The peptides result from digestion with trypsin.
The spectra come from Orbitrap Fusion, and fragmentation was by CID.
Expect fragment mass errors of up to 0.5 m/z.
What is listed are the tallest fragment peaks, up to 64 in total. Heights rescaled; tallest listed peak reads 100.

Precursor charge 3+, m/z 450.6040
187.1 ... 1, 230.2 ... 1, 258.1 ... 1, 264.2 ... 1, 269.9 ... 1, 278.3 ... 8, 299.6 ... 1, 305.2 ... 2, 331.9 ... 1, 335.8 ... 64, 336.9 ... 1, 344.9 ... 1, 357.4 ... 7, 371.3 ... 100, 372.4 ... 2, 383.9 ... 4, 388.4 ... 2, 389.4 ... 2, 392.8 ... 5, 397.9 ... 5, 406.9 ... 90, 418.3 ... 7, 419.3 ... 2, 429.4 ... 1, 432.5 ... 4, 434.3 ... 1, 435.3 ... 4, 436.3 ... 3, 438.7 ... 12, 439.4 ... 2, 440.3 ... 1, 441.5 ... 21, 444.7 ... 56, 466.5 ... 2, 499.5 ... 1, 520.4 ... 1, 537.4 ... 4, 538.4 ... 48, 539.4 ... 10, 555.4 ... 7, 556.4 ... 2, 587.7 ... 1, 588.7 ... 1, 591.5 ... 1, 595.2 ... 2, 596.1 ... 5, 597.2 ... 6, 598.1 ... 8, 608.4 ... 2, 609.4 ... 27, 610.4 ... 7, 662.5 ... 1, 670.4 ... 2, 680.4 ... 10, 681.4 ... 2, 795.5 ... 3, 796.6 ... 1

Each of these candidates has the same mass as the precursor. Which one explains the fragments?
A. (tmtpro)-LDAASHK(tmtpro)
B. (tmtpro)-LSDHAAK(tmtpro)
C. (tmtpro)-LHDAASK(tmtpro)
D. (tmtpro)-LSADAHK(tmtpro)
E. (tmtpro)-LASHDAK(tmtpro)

The answer is C. The b and y ions that match come to 3 for A, 2 for B, 15 for C, 3 for D and 3 for E.

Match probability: 0.99
Peak annotations:
- y2, 538.4
- y3, 609.4
- y3^2, 305.2
- y4, 680.4
- y5, 795.5
- b1, 418.3
- b2, 555.4
- b2^2, 278.3
- b3^2, 335.8
- b4^2, 371.3
- b5^2, 406.9
- y5-18^2, 389.4
- b2-18, 537.4
- b6-18^2, 441.5
- p-18^3, 444.7
- b1+i, 419.3
- y2+i, 539.4
- b2+i, 556.4
- y3+i, 610.4
- y4+i, 681.4
- y5+i, 796.6